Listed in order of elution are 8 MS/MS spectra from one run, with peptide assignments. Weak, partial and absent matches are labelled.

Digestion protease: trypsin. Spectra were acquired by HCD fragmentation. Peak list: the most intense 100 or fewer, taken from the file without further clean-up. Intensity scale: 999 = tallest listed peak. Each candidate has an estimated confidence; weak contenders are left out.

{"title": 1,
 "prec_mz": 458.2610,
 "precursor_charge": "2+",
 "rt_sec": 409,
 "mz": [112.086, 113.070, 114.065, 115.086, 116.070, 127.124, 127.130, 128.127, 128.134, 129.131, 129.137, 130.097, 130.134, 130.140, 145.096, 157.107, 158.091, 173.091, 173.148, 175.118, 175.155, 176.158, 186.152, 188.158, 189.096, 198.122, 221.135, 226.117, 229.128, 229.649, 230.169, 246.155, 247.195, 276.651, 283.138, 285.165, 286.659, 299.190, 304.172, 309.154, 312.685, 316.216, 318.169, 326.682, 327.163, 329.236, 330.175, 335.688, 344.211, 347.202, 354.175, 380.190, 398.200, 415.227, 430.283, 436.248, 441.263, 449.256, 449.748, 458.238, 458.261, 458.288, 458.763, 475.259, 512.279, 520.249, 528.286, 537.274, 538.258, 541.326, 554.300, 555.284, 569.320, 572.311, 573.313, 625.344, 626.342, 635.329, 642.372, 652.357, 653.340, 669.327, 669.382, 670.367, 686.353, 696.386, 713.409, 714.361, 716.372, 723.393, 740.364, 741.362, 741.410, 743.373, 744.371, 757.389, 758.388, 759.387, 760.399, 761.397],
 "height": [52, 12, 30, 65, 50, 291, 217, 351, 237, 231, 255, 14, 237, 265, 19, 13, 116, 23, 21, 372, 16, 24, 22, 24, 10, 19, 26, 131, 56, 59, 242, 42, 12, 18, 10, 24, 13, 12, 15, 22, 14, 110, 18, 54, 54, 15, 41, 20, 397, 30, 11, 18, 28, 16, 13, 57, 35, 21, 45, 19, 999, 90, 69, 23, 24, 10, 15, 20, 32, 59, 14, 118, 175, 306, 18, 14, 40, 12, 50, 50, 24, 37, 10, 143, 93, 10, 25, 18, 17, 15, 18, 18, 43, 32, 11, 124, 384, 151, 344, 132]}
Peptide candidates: unassigned

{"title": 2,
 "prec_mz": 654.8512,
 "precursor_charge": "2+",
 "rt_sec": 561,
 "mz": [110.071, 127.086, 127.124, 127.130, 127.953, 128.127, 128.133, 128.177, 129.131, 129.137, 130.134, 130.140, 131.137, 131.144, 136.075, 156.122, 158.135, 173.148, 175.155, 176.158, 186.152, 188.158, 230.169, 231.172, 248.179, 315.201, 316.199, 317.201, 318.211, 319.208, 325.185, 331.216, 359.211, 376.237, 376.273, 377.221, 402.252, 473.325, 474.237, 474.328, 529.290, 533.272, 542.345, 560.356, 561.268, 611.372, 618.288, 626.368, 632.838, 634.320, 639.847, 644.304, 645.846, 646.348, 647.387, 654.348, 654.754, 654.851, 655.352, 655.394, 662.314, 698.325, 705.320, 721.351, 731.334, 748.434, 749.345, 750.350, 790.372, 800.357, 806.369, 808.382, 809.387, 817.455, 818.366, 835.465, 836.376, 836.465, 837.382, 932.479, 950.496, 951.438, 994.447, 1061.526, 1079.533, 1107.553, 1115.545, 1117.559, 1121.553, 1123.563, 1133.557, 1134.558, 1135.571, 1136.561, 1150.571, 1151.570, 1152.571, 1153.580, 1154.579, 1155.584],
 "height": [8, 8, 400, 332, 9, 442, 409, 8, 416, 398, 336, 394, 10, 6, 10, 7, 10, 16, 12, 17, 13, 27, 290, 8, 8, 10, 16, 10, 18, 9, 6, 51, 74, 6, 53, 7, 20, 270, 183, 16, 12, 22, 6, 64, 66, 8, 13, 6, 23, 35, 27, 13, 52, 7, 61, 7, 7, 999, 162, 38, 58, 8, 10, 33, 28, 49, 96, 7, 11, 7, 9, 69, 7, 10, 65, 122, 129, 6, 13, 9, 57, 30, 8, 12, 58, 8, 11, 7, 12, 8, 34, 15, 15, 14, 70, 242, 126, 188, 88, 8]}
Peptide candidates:
#1 (+229.16)-DSTSTDPK(+229.16) (prob. 45%)
#2 another sequence or form (prob. 55%)
Fragment matches: 127.124: reporter ion, 127.130: reporter ion, 128.127: reporter ion, 128.133: reporter ion, 129.131: reporter ion, 129.137: reporter ion, 130.134: reporter ion, 130.140: reporter ion, 131.137: reporter ion, 131.144: reporter ion, 230.169: intact tag, 231.172: intact tag iso1, 376.273: y1, 473.325: y2, 474.328: y2 iso1, 533.272: b3, 645.846: precursor-H2O^2, 646.348: precursor-H2O^2 iso1, 654.851: precursor^2, 655.352: precursor^2 iso1, 721.351: b5, 808.382: a6, 809.387: a6 iso1, 818.366: b6-H2O, 836.376: b6, 837.382: b6 iso1

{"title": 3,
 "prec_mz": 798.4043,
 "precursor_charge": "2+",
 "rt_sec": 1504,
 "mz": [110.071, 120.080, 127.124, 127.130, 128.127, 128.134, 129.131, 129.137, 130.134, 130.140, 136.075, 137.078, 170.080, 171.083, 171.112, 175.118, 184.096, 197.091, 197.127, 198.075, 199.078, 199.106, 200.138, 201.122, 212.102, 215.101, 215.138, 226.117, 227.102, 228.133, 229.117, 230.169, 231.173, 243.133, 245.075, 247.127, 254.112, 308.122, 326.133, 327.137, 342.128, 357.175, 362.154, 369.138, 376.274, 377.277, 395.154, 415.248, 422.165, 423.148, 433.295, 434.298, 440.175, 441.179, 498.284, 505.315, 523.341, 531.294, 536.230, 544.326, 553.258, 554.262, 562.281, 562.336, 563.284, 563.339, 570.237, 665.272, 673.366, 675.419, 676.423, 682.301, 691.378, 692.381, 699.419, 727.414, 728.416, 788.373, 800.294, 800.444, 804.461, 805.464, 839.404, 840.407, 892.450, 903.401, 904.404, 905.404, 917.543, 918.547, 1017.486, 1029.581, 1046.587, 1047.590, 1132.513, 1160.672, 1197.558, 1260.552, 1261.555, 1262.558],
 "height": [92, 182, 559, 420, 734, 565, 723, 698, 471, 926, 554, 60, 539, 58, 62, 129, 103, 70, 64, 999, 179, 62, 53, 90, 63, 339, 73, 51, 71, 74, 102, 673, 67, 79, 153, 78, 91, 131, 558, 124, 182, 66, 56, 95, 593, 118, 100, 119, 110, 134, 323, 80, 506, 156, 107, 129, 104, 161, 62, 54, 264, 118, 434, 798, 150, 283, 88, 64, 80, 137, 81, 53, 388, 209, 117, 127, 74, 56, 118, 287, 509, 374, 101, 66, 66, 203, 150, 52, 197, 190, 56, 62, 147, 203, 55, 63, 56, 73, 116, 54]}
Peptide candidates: not identified

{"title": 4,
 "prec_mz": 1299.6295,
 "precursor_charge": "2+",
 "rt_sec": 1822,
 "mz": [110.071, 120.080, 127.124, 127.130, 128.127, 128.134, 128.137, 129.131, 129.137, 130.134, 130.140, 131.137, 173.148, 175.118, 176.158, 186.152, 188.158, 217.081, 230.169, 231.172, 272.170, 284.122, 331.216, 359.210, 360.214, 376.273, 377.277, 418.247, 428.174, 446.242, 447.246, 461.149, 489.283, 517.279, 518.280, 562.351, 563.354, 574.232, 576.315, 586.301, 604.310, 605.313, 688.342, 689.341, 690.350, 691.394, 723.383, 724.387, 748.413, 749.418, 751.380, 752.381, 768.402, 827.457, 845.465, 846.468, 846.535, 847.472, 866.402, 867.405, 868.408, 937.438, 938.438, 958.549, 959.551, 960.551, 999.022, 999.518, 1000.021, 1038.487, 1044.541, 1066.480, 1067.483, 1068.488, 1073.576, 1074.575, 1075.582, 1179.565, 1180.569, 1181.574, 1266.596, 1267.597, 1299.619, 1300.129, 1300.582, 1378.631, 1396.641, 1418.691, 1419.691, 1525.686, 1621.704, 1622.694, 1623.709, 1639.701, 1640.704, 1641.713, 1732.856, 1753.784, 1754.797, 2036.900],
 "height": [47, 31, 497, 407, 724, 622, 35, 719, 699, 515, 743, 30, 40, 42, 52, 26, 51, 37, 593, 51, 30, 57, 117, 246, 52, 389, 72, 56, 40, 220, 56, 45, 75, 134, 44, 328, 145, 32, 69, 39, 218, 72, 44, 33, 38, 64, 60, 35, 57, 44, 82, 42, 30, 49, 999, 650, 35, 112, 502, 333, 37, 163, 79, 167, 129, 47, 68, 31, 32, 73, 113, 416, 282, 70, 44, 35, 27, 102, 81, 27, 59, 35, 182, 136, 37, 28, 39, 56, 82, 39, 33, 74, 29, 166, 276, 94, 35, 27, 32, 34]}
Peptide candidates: none found

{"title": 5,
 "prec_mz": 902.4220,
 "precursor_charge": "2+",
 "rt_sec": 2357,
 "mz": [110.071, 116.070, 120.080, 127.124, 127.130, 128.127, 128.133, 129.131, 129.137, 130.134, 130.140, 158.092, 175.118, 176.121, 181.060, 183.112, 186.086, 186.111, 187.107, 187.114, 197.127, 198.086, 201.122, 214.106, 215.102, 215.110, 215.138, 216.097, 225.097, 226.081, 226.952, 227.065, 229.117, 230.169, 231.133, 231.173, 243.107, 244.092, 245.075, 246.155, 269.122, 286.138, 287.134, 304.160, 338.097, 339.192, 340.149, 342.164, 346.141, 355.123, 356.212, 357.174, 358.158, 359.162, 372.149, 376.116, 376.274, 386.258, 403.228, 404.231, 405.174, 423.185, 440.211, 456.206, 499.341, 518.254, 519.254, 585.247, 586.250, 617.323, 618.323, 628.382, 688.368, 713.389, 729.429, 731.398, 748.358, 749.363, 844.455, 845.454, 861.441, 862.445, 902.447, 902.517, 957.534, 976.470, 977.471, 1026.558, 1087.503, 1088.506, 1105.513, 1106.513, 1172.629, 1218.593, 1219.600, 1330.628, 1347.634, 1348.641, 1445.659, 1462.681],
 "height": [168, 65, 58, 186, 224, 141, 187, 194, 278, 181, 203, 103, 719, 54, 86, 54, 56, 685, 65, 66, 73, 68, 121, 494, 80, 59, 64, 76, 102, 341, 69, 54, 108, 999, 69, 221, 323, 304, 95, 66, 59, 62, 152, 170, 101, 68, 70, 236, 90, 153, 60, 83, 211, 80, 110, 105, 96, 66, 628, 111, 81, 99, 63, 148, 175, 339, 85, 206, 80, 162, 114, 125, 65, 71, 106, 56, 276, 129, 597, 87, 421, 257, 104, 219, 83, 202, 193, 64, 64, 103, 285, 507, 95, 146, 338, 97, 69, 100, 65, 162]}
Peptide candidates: no reliable match

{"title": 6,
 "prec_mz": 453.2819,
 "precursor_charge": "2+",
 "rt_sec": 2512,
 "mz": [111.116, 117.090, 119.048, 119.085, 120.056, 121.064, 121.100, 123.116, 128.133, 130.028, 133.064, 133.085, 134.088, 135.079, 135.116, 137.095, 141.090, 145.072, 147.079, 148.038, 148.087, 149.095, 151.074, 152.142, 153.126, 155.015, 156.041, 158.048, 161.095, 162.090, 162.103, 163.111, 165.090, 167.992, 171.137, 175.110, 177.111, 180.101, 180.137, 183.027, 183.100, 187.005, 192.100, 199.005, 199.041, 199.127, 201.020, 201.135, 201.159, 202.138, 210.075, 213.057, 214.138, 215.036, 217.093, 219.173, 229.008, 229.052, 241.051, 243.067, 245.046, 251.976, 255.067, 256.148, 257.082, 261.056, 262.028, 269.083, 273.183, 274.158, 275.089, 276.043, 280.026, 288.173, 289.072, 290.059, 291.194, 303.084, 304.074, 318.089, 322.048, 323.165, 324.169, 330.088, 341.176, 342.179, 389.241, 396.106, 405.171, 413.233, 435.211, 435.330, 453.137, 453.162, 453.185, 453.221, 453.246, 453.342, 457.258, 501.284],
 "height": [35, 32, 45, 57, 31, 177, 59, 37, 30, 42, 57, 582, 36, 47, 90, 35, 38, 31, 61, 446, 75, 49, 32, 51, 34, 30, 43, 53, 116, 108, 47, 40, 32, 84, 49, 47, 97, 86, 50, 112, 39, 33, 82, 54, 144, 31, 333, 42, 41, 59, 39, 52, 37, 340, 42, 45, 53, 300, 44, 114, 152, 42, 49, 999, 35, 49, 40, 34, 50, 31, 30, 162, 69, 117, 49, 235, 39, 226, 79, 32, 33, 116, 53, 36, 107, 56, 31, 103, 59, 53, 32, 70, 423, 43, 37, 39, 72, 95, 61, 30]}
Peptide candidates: no peptide assigned

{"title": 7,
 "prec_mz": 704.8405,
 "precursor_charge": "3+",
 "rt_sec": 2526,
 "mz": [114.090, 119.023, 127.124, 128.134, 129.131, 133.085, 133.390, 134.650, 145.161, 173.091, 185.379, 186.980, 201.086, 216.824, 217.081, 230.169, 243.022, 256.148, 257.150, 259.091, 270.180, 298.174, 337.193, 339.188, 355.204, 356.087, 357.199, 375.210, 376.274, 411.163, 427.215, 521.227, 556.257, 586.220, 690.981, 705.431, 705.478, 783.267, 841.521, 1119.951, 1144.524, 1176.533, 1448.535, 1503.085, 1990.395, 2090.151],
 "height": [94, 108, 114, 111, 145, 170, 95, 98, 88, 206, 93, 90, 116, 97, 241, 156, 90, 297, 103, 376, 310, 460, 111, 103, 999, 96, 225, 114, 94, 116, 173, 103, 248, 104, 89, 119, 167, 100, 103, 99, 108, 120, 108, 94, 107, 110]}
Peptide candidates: unidentified

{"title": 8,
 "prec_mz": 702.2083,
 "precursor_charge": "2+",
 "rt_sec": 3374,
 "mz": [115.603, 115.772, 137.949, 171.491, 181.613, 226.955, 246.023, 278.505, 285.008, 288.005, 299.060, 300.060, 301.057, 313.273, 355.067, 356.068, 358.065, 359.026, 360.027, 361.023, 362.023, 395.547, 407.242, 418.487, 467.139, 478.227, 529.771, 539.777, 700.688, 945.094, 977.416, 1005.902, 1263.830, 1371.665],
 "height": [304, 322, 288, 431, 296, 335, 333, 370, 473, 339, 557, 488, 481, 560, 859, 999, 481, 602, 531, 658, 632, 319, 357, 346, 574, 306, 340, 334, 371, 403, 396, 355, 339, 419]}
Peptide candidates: unidentified